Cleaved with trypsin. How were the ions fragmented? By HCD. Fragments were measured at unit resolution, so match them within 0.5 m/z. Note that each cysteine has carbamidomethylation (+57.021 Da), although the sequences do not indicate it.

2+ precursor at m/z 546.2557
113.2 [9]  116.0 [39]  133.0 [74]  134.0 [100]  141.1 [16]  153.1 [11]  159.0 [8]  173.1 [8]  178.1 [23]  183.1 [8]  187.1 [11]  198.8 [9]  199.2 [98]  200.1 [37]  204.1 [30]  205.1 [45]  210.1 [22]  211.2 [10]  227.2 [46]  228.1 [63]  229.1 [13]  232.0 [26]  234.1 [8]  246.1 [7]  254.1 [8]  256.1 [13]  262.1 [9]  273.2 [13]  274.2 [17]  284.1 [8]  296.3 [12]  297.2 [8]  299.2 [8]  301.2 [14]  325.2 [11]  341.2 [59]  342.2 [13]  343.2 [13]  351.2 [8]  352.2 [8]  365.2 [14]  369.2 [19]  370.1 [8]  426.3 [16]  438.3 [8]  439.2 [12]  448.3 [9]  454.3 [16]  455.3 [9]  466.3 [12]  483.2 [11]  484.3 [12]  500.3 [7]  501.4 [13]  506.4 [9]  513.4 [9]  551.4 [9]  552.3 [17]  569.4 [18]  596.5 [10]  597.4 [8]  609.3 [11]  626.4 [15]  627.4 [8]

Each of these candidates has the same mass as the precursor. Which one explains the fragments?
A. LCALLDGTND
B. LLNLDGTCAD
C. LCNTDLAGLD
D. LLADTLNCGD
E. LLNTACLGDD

Answer: B (LLNLDGTCAD).

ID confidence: near certain
Fragment assignments: 116.0 -> y1-H2O+, 134.0 -> y1+, 187.1 -> y2-H2O+, 199.2 -> a2+, 205.1 -> y2+, 227.2 -> b2+, 341.2 -> b3+, 365.2 -> y3+, 426.3 -> a4+, 454.3 -> b4+, 466.3 -> y4+, 552.3 -> b5-NH3+, 569.4 -> b5+, 609.3 -> b6-NH3+, 626.4 -> b6+, 627.4 -> b6+ 13C